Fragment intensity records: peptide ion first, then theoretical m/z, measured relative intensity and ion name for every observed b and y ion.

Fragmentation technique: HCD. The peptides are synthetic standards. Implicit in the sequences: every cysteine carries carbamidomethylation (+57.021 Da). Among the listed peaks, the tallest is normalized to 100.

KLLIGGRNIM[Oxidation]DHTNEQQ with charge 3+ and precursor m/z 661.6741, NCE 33
1) 147.076=100 [y1+]
2) 242.186=12 [b2+]
3) 275.135=8 [y2+]
4) 355.270=9 [b3+]
5) 468.354=4 [b4+]
6) 518.221=1 [y4+]
7) 682.877=5 [b12++]
8) 756.327=1 [y6+]
9) 758.334=3 [y13++]
10) 790.422=8 [b14++]
11) 814.876=4 [y14++]
12) 854.944=15 [b15++]
13) 918.973=4 [b16++]
14) 927.960=4 [y16++]

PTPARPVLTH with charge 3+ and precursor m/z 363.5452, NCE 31
1) 156.077=100 [y1+]
2) 199.108=14 [b2+]
3) 257.124=19 [y2+]
4) 370.208=2 [y3+]
5) 397.238=6 [y7++]
6) 445.764=44 [y8++]
7) 496.288=10 [y9++]
8) 566.330=3 [y5+]
9) 793.468=4 [y7+]

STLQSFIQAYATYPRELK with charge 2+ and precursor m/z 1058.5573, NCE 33
1) 147.113=5 [y1+]
2) 189.087=14 [b2+]
3) 260.197=5 [y2+]
4) 302.171=8 [b3+]
5) 430.230=14 [b4+]
6) 517.262=13 [b5+]
7) 545.341=3 [y4+]
8) 642.393=56 [y5+]
9) 664.330=12 [b6+]
10) 670.354=1 [y11++]
11) 777.414=8 [b7+]
12) 800.430=3 [y13++]
13) 805.457=30 [y6+]
14) 843.946=8 [y14++]
15) 905.473=3 [b8+]
16) 906.504=38 [y7+]
17) 907.975=7 [y15++]
18) 964.517=6 [y16++]
19) 976.510=9 [b9+]
20) 977.541=56 [y8+]
21) 1139.573=1 [b10+]
22) 1140.605=69 [y9+]
23) 1211.642=78 [y10+]
24) 1339.700=100 [y11+]
25) 1452.785=48 [y12+]
26) 1599.853=20 [y13+]
27) 1686.885=21 [y14+]
28) 1814.944=3 [y15+]

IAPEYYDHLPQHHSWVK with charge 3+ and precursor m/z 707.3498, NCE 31
1) 147.113=23 [y1+]
2) 185.128=31 [b2+]
3) 246.181=10 [y2+]
4) 328.679=2 [y5++]
5) 397.209=4 [y6++]
6) 432.261=11 [y3+]
7) 509.764=43 [y8++]
8) 519.293=22 [y4+]
9) 566.307=9 [y9++]
10) 634.836=17 [y10++]
11) 656.352=26 [y5+]
12) 664.320=7 [b11++]
13) 773.881=17 [y12++]
14) 793.410=17 [y6+]
15) 855.413=57 [y13++]
16) 919.934=35 [y14++]
17) 921.469=5 [y7+]
18) 968.460=47 [y15++]
19) 989.436=4 [b8+]
20) 1003.979=7 [y16++]
21) 1018.522=100 [y8+]
22) 1131.606=12 [y9+]
23) 1268.665=9 [y10+]
24) 1383.692=4 [y11+]

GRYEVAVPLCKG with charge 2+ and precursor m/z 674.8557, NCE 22
1) 204.134=15 [y2+]
2) 214.130=2 [b2+]
3) 364.165=13 [y3+]
4) 436.735=3 [b8++]
5) 506.236=4 [b4+]
6) 568.294=2 [y10++]
7) 573.292=3 [b10++]
8) 574.302=66 [y5+]
9) 605.304=4 [b5+]
10) 637.340=5 [b11++]
11) 646.345=2 [y11++]
12) 673.370=4 [y6+]
13) 676.341=9 [b6+]
14) 744.407=4 [y7+]
15) 775.410=100 [b7+]
16) 843.476=3 [y8+]
17) 872.462=1 [b8+]
18) 985.547=23 [b9+]
19) 1135.582=2 [y10+]
20) 1145.577=26 [b10+]

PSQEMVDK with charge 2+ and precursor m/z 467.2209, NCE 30
1) 147.113=25 [y1+]
2) 185.092=21 [b2+]
3) 262.140=26 [y2+]
4) 313.151=6 [b3+]
5) 361.208=13 [y3+]
6) 442.193=17 [b4+]
7) 492.249=14 [y4+]
8) 573.234=10 [b5+]
9) 621.291=13 [y5+]
10) 749.350=27 [y6+]
11) 787.329=6 [b7+]
12) 836.382=100 [y7+]

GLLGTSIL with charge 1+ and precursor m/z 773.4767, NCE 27
1) 132.102=8 [y1+]
2) 171.113=3 [b2+]
3) 245.186=14 [y2+]
4) 284.197=9 [b3+]
5) 332.218=8 [y3+]
6) 341.218=3 [b4+]
7) 433.266=12 [y4+]
8) 442.266=50 [b5+]
9) 490.287=27 [y5+]
10) 529.298=69 [b6+]
11) 603.371=52 [y6+]
12) 642.382=100 [b7+]

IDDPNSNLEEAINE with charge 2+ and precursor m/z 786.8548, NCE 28
1) 148.060=15 [y1+]
2) 229.118=8 [b2+]
3) 262.103=100 [y2+]
4) 344.145=10 [b3+]
5) 375.187=11 [y3+]
6) 446.225=4 [y4+]
7) 555.241=9 [b5+]
8) 575.267=3 [y5+]
9) 642.273=10 [b6+]
10) 704.310=3 [y6+]
11) 756.316=15 [b7+]
12) 817.394=2 [y7+]
13) 869.400=17 [b8+]
14) 998.443=12 [b9+]
15) 1127.485=19 [b10+]
16) 1198.522=35 [b11+]
17) 1229.564=1 [y11+]
18) 1311.606=8 [b12+]